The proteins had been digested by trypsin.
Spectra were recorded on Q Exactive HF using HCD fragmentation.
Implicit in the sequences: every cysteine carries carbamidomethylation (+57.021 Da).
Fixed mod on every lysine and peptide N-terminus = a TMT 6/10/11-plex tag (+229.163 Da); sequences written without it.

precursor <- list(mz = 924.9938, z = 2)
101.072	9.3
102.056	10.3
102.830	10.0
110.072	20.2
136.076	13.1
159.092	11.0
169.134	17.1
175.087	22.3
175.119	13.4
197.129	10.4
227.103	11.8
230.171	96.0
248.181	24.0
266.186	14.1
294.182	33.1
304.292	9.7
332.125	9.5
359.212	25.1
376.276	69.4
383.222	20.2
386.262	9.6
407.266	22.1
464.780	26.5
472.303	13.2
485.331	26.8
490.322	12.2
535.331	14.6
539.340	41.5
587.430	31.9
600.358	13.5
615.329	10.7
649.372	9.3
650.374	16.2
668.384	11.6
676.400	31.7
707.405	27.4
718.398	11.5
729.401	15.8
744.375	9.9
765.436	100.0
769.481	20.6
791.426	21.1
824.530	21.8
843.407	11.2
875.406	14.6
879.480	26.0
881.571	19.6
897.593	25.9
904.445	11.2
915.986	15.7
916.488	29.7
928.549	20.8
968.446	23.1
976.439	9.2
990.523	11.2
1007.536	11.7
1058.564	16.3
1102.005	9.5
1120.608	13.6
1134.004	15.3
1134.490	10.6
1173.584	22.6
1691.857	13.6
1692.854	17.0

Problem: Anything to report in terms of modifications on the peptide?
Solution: No, there is none to report.

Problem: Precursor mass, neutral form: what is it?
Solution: The m/z less the proton mass (1.00728), all multiplied by 2, is 1847.973 Da.

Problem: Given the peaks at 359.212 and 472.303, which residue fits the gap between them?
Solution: The step is 113.091; leucine or isoleucine (L/I) has residue mass 113.084 and matches it.

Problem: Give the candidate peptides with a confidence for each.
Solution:
#1 ELQETLDDWNK	0.99

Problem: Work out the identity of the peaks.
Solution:
ion	m/z
imm(Q)	101.072
imm(E)	102.056
imm(W)	159.092
tag ion	230.171
b_1	359.212
y_1	376.276
b_2	472.303
y_2	490.322
b_3	600.358
y_3	676.400
b_4	729.401
y_4	791.426
precursor-H2O++	915.986
precursor-NH3++	916.488
b_7	1058.564
b_8	1173.584

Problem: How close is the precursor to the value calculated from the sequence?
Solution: The deviation from the calculated m/z of 924.9908 is +3.2 ppm.

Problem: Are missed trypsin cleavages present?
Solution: Zero missed sites.

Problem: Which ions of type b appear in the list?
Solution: b1, b2, b3, b4, b7 and b8.